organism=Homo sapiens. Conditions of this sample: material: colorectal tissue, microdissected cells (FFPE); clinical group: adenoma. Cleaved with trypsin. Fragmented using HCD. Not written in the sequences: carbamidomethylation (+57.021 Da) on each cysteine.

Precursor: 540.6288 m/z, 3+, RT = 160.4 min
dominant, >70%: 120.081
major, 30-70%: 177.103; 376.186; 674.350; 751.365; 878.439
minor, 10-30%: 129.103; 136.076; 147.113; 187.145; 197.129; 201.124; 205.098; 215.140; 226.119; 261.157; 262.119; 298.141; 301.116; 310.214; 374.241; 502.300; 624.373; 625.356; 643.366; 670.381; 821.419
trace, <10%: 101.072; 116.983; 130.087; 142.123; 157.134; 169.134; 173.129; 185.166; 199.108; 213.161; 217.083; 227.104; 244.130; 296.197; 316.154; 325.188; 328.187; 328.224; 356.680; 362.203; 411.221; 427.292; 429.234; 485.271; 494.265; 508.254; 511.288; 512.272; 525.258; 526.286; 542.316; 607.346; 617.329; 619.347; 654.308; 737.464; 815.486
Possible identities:
1. LTIVDTVGFGDQINK: 90%
Modified residues: none
Precursor error: +4.9 ppm
Intensity explained: 68%
Cleavages seen: 13 of 14
Observed mass: 1618.865 Da
Order taken from the database: L1-T2
Annotated peaks: immonium F (120.081); y6 (674.350); y8 (878.439); internal-GF-CO (177.103); b2 (215.140); y1-H2O (129.103); y2 (261.157); y1 (147.113); a2 (187.145); internal-TV (201.124); b6-H2O (625.356); b3-H2O (310.214); y7 (821.419); internal-GF (205.098); internal-GDQ (301.116); y3 (374.241); y4 (502.300); internal-GFG (262.119); b2-H2O (197.129); internal-VDT-H2O (298.141); b6 (643.366); internal-TIVD (429.234); y5 (617.329); internal-IV (213.161); internal-IV-CO (185.166); y1-NH3 (130.087); y4-NH3 (485.271); internal-VDT (316.154); immonium Q (101.072); y2-NH3 (244.130); b4 (427.292); internal-IVD (328.187); internal-TV-CO (173.129); internal-DT (217.083); b3 (328.224); b5 (542.316)